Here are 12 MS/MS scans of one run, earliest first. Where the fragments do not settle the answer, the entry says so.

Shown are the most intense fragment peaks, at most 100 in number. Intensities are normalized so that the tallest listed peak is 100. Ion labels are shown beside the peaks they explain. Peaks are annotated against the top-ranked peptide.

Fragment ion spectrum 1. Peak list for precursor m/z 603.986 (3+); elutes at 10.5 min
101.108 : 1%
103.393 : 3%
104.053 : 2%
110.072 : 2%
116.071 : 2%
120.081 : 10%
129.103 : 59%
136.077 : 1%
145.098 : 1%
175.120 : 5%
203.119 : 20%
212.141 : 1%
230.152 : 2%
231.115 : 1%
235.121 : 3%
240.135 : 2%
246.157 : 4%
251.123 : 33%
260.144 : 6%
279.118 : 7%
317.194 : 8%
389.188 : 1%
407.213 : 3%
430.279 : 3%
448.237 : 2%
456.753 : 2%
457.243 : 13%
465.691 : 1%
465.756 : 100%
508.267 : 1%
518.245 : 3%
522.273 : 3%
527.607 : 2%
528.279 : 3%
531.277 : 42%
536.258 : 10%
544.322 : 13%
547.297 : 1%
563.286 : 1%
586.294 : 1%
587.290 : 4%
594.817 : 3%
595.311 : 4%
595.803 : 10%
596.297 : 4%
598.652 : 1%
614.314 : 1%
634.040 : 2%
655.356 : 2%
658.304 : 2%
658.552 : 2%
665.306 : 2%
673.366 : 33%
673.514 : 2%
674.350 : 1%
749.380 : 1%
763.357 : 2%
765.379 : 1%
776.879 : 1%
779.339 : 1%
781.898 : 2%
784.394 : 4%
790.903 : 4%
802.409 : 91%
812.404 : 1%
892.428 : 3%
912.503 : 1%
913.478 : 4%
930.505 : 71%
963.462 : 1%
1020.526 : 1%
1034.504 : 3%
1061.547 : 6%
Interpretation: no confident match
Several fragments fit a peptide of similar m/z: FMKEENIAAR [z=2] - y1 = 175.120, y2 = 246.157, b2 = 279.118, y3 = 317.194, b3 = 407.213, y4 = 430.279, b4 = 536.258, y5 = 544.322, y6 = 673.366, b6 = 779.339, y7 = 802.409, b7 = 892.428, y8 = 930.505, b8 = 963.462, b9 = 1034.504, y9 = 1061.547

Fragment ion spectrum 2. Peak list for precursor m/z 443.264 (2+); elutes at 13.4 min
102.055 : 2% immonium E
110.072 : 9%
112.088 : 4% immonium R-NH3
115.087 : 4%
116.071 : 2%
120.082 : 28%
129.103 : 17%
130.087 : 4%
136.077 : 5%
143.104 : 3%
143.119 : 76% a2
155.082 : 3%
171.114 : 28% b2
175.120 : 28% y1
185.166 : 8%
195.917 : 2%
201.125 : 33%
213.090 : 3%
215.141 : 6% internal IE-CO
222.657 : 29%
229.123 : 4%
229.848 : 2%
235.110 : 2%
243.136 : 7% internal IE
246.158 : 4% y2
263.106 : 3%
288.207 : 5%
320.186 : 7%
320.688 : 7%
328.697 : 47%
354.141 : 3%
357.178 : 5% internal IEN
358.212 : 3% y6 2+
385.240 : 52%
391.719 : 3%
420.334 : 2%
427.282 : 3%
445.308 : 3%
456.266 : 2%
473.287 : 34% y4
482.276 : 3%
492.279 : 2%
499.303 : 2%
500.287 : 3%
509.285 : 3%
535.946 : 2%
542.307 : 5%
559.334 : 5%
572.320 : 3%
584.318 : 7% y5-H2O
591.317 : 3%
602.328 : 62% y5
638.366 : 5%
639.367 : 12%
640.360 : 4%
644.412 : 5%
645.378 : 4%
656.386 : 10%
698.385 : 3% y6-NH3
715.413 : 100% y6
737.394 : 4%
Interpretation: AVIENIAR (80%) / another sequence or form (20%)

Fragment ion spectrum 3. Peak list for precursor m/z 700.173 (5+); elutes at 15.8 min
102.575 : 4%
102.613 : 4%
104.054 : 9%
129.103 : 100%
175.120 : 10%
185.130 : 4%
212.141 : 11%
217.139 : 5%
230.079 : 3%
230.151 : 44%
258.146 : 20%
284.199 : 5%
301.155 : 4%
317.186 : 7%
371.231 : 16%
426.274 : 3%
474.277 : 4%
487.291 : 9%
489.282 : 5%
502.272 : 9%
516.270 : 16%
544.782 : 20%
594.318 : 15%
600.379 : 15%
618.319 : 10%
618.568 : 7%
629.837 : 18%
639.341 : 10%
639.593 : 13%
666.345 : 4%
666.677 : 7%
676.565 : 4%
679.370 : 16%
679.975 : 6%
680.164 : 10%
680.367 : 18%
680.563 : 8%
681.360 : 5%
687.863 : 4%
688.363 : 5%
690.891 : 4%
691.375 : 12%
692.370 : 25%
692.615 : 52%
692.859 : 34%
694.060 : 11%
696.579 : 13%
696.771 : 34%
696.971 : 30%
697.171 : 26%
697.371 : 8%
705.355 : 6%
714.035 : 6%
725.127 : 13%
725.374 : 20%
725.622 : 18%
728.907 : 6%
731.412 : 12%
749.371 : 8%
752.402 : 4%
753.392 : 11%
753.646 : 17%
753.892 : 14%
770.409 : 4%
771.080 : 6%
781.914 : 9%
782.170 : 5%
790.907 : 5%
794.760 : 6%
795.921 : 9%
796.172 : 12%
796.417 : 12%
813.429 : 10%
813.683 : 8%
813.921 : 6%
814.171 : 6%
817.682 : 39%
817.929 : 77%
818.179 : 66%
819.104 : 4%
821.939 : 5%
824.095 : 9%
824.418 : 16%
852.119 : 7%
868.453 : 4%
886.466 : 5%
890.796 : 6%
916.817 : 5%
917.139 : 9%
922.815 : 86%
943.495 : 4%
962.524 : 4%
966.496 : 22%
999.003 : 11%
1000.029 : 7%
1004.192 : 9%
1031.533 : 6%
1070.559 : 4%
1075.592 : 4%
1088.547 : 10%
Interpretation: unidentified

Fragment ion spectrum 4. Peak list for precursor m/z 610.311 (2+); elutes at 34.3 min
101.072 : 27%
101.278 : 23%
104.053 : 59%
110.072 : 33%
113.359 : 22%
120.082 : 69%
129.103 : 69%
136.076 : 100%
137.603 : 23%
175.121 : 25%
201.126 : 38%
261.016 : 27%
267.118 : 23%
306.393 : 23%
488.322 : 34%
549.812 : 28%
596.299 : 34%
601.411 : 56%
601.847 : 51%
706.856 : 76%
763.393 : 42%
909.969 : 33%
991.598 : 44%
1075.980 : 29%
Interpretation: none found

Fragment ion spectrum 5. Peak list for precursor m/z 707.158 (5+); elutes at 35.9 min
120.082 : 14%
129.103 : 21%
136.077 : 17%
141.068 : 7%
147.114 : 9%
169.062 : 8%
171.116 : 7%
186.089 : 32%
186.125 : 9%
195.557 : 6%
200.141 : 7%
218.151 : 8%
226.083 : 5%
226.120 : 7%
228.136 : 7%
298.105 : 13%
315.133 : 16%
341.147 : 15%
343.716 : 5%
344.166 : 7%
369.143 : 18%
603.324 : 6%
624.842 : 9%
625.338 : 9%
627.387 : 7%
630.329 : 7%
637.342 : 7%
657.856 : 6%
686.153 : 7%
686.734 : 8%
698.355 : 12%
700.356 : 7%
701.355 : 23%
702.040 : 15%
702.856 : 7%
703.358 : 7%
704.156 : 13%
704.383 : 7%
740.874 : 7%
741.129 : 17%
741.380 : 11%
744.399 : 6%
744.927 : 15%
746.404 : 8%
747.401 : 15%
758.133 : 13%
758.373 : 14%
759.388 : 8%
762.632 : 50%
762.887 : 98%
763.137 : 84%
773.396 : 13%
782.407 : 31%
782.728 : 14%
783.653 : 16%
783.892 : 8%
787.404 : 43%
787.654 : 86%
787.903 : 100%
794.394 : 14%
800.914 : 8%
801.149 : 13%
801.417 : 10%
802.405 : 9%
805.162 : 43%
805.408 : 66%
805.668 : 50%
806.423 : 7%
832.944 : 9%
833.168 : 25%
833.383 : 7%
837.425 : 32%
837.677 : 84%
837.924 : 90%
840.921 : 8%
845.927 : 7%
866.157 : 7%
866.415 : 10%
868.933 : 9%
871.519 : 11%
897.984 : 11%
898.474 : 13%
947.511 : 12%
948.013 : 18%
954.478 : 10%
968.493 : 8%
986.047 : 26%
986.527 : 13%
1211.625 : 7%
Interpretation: unassigned

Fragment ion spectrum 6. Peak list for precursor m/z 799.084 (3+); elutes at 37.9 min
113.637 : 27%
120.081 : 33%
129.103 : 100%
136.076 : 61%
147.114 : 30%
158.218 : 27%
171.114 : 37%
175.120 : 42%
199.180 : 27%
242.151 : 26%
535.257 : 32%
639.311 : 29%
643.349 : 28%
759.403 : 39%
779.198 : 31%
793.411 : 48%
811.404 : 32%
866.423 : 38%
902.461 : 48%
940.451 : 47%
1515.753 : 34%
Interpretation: unknown

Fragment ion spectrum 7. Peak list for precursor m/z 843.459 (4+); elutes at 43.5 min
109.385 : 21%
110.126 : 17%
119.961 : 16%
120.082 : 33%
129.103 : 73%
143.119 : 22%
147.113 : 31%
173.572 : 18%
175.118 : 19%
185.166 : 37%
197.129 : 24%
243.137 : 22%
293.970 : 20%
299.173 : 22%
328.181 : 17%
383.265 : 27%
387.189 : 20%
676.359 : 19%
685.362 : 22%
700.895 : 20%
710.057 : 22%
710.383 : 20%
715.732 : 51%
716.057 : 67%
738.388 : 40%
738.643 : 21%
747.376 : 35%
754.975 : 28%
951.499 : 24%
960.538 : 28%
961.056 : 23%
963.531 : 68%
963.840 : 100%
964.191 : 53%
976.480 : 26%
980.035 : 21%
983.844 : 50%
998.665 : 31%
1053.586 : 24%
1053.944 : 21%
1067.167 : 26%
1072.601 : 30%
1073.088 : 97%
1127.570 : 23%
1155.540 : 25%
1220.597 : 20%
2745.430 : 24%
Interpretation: no reliable match

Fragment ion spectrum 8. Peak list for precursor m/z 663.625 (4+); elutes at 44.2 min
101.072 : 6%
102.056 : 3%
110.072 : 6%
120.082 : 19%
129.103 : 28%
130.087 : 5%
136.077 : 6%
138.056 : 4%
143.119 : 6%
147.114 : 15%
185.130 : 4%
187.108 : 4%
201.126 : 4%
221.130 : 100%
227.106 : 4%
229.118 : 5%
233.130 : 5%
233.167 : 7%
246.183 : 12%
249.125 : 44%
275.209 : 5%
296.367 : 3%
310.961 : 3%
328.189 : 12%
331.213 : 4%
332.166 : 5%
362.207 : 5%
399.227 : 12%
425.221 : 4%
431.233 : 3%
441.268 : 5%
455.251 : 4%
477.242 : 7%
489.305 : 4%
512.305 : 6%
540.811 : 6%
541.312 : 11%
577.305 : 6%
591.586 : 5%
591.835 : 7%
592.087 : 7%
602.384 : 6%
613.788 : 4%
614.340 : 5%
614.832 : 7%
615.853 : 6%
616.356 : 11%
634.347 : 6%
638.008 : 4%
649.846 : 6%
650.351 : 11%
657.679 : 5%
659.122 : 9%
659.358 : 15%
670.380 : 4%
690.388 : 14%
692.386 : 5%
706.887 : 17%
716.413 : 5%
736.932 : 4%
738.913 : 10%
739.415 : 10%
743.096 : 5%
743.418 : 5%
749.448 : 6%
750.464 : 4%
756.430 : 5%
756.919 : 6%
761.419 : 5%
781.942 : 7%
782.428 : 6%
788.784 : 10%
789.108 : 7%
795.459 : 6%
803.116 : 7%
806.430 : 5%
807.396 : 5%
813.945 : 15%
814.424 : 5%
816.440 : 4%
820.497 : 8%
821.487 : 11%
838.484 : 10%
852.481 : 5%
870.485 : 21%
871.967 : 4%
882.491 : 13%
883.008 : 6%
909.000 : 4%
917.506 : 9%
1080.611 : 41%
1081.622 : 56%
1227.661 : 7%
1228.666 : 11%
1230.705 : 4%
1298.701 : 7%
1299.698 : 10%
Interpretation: none found
Several fragments fit a peptide of similar m/z: TFLDVLAM(+15.99)PYAFIVDKK [z=3] - y1 = 147.114, b2 = 249.125, y2 = 275.209, b3 = 362.207, y4 = 489.305, y5 = 602.384, y7 = 820.497, y9 = 1080.611

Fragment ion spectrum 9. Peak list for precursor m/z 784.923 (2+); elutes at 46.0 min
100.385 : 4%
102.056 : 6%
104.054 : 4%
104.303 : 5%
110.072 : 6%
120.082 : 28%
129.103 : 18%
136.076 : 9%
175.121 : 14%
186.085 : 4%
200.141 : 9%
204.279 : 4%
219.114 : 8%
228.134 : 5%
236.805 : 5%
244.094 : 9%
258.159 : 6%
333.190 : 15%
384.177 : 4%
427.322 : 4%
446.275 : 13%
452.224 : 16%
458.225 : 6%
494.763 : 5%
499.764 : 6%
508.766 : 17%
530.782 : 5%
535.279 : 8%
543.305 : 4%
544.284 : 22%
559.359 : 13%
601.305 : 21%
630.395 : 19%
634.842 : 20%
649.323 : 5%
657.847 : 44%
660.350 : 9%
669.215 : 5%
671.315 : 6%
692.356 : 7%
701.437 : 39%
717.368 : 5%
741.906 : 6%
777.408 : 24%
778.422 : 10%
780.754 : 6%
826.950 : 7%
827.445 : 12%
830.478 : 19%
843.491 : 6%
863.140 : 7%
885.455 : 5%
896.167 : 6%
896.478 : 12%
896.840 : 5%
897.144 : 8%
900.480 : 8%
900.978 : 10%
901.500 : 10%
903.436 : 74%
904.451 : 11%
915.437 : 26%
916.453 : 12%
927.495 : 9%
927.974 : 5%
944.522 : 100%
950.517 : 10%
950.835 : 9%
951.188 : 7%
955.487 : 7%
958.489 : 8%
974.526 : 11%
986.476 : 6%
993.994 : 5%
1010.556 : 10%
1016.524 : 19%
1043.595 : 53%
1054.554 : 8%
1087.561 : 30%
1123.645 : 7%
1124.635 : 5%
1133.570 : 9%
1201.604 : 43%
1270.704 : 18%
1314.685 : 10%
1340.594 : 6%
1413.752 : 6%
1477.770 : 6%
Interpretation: none found

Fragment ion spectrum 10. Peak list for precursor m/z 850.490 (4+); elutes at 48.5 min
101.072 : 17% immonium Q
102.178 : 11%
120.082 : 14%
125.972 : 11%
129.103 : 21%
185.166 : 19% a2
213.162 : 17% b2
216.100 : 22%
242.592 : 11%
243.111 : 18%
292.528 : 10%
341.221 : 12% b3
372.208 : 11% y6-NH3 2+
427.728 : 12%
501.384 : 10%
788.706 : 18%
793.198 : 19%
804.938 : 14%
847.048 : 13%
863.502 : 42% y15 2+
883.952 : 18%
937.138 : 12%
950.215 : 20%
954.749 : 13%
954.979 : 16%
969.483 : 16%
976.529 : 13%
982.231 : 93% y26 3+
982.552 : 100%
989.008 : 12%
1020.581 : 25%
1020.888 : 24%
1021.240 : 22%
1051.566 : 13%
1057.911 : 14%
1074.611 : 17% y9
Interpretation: LVQNPPVNLKDVENLPLQEALSKVEETLIR (60%) / another sequence or form (40%)

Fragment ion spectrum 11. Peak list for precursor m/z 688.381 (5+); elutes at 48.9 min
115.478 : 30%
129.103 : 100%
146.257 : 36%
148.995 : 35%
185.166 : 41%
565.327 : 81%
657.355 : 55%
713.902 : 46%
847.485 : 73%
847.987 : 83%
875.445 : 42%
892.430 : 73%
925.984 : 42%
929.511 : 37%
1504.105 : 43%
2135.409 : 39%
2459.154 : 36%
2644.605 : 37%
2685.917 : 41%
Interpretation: not identified

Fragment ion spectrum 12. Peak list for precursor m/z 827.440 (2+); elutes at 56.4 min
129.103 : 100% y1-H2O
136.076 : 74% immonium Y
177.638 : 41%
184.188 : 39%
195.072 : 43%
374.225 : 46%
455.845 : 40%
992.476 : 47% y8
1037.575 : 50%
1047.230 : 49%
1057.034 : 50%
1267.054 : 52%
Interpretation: KEKYLGEDLRQM(+15.99)K (50%) / another sequence or form (50%)

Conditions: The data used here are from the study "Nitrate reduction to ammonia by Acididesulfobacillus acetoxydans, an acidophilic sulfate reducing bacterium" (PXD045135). Derived from Acididesulfobacillus acetoxydans. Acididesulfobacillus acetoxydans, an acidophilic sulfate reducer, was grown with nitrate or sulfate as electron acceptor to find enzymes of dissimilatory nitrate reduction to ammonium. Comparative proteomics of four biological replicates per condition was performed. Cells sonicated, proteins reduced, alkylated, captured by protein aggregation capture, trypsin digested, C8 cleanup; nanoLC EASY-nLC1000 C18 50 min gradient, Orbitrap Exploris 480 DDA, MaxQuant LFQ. The sample was digested using trypsin. How were the spectra acquired? On Orbitrap Exploris 480, using HCD.